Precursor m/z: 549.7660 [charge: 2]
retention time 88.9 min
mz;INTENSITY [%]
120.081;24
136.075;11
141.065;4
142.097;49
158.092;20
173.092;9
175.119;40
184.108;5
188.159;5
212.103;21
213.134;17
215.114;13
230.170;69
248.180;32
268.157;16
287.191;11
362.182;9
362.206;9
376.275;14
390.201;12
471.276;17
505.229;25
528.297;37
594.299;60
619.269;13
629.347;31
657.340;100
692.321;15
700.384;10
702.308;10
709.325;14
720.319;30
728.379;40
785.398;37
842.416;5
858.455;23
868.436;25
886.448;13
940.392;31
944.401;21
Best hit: (tmt)-C(cam)DGGTFGR
Confidence: secure
Formula: C42[13C]4H72N13[15N]O15S | Monoisotopic mass: 1097.5127 Da | Error: +4.3 ppm | Explained intensity: 38% | Bond coverage: 5 of 7 | Species: Homo sapiens | Measured neutral mass: 1097.517 Da | Order not shown by the fragments: F6-G7
Marked peaks: imm. F = 120.081; y1-NH3 = 158.092; y1 = 175.119; y2-NH3 = 215.114; tag ion = 230.170; y3-NH3 = 362.182; a1 = 362.206; b1 = 390.201; b2 = 505.229; y6 = 594.299; b4 = 619.269; a5 = 692.321; b5-H2O = 702.308; y7 = 709.325; b5 = 720.319

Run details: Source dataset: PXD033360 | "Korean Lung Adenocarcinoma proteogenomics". Derived from Homo sapiens. Sample details: material: lung tissue; clinical group: never-smoker lung adenocarcinoma without EGFR or ALK alteration; extract: tryptic peptides, high-pH reversed-phase fraction, global proteome; fraction: 23. Enzymatic digestion was performed using trypsin. Precursors were fragmented using HCD; instrument: Q Exactive.